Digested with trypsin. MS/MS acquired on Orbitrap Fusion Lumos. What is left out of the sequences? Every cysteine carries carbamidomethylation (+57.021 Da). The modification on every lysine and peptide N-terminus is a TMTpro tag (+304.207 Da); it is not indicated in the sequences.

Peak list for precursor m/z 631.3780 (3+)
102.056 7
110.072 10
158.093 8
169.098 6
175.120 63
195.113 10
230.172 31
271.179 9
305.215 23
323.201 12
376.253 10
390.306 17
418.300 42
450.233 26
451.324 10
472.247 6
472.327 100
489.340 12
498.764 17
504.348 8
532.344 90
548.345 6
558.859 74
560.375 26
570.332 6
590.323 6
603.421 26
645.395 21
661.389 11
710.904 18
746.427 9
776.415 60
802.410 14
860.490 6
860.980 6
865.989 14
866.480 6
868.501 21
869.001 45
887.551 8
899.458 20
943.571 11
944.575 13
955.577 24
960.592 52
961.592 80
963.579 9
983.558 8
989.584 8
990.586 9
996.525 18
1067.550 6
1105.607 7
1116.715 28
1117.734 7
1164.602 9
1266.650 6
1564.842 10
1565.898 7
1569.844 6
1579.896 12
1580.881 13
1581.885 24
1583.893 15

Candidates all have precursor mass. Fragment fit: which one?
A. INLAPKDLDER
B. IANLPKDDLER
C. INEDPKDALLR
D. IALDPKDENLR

Answer: C
The counts of b and y ions that match are 3 for A, 3 for B, 10 for C and 3 for D.

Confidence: 99%
Fragment matches: 175.120 -> y1, 472.327 -> y4, 1116.715 -> y7, 558.859 -> y7(2+), 418.300 -> b1, 532.344 -> b2, 661.389 -> b3, 776.415 -> b4, 710.904 -> b7(2+), 746.427 -> b8(2+), 158.093 -> y1-NH3, 271.179 -> y2-NH3, 570.332 -> y5-NH3, 390.306 -> a1, 504.348 -> a2, 645.395 -> internal-DPK, 102.056 -> imm(E), 305.215 -> intact tag